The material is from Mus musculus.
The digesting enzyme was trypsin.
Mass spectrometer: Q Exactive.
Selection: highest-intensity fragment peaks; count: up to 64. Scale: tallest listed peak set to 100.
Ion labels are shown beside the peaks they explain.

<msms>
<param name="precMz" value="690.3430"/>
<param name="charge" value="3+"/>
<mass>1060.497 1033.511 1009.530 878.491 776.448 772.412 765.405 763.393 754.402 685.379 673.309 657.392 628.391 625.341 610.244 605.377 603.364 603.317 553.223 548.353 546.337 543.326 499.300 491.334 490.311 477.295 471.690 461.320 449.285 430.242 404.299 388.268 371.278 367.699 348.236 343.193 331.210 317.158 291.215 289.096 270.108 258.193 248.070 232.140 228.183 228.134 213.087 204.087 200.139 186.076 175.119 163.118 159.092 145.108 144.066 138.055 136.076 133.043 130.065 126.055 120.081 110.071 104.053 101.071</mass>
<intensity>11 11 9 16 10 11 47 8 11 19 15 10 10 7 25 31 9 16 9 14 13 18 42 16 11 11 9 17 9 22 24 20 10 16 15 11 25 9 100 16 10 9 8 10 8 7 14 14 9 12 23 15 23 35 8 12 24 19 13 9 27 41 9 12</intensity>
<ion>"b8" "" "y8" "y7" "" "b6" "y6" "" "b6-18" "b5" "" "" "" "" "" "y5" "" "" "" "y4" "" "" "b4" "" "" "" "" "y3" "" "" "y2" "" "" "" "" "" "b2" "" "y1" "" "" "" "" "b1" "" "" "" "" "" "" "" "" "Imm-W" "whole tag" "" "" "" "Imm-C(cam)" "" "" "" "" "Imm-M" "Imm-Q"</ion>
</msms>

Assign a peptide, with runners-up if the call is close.
[+144.1021]-SVPAWSC[+57.0215]QMIC[+57.0215]GSGLK[+144.1021]
Assignment confidence: 99%